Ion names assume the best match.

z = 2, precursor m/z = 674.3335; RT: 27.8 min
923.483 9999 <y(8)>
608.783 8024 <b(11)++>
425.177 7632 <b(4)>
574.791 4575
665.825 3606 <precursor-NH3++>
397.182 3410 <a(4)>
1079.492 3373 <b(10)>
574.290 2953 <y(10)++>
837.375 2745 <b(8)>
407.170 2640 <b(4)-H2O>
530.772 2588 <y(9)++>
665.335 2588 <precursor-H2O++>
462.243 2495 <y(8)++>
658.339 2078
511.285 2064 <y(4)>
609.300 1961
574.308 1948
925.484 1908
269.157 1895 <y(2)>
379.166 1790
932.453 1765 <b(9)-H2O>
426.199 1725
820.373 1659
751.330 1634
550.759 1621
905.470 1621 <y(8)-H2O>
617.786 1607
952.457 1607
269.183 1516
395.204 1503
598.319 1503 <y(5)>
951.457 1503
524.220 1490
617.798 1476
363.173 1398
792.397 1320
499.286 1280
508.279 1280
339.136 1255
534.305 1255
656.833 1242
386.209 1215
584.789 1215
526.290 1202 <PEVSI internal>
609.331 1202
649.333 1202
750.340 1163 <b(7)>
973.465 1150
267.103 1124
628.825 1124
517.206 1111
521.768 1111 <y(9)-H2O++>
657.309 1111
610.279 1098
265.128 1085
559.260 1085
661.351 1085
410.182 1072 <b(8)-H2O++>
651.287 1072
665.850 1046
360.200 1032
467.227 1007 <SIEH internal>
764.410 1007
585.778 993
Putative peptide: AESHPEVSIEHL
How sure: 0.99
PTMs: none
Formula: C58H90N16O21
Error: +4.3 ppm
Bond coverage: 7 of 11
Protein: Mucin-5AC (MUC5AC, P98088)
Protein's organism: Homo sapiens
Peptide ends: one end was not made by the enzyme
Order taken from the database: A1-E2, P5-V7, I9-E10

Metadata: The study covers Homo sapiens and Sus scrofa domesticus. Digestion was done with trypsin. The instrument was Bruker Daltonics timsTOF series.